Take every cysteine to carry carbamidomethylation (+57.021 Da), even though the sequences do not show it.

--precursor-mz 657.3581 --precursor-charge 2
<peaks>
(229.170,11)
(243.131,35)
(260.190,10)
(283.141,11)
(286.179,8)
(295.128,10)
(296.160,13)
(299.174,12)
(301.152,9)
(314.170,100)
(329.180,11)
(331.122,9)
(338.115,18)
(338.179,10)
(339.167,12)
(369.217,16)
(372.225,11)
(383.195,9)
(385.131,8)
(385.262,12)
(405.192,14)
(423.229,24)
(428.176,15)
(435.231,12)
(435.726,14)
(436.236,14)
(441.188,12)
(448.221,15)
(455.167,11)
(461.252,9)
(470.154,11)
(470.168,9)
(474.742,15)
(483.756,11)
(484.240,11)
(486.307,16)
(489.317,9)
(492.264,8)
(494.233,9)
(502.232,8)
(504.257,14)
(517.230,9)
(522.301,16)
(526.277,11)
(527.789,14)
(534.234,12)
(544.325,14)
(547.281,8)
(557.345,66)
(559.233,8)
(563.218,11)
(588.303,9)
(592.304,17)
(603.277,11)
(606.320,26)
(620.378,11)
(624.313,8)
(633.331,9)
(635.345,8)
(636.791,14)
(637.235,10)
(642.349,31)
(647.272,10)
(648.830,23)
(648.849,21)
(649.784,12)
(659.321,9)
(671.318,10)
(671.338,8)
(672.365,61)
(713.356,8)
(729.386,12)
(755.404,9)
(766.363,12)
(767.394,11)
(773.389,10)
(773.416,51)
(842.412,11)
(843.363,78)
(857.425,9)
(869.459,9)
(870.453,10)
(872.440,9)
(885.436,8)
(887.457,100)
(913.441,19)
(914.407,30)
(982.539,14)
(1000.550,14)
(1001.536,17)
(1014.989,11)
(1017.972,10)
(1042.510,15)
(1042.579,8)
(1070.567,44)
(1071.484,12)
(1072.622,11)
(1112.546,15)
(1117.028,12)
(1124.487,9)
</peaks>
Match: LEALNTDATPLR 99%
Molecular formula: C56H96N16O20
Monoisotopic mass: 1312.6987 Da
Precursor error: +2.3 ppm
Intensity explained: 38%
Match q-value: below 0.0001
Source protein: Nucleotidyltransferase-like domain-containing protein (CCNA_00992, A0A0H3C579)
Protein positions: 221-232
Neutral mass: 1312.702 Da
Residues whose order the peaks leave open: L1-E2, P10-R12
Ions assigned:
  314.170 b3
  887.457 y8
  557.345 y5
  672.365 y6
  773.416 y7
  243.131 b2
  642.349 b6
  648.849 prec-NH3++
  592.304 y11-NH3++
  486.307 y4
  435.726 y8-NH3++
  1000.550 y9
  982.539 y9-H2O
  527.789 y10-NH3++
  296.160 b3-H2O
  435.231 y8-H2O++
  299.174 internal ALN
  385.262 y3
  869.459 y8-H2O
  755.404 y7-H2O
  492.264 y9-NH3++
  286.179 a3
Likely also present: SGVGVAGDAFDYR (2+, m/z 657.31): b4 301.152, y5 671.318, y7 843.363, y8 914.407

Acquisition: The sample originates from Caulobacter vibrioides NA1000. Sample conditions: strain: NA1000; material: whole cells. Proteins were digested with trypsin. Recorded on timsTOF Pro.